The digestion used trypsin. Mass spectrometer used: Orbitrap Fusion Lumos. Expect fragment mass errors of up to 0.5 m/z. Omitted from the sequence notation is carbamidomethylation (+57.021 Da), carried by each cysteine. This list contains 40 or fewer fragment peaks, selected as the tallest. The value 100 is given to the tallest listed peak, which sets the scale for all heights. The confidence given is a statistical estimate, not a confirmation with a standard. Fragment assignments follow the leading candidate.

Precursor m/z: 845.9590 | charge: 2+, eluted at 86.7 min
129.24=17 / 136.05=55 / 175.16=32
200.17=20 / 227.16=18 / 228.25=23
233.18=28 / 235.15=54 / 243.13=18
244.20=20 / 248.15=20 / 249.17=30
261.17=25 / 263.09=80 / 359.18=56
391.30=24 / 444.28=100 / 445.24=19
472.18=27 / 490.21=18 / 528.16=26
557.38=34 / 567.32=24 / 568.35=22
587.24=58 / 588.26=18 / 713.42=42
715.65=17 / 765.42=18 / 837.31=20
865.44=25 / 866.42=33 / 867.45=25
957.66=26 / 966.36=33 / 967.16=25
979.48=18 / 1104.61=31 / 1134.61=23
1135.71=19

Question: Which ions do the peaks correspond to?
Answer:
444.28 y4
263.09 b2
587.24 b5-H2O
136.05 imm. Y
235.15 a2
713.42 y7
557.38 y5
472.18 b4-H2O
957.66 y9
1134.61 b10
248.15 y2
1135.71 b10 13C
445.24 y4 13C
490.21 b4

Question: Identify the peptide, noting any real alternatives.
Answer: VYLNDELMGVLPVTK
Certainty: very high

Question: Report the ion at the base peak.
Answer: m/z 444.28, ion y4, the last 4 residues (PVTK), charge 1+.

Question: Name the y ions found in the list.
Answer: y2, y4, y5, y7 and y9.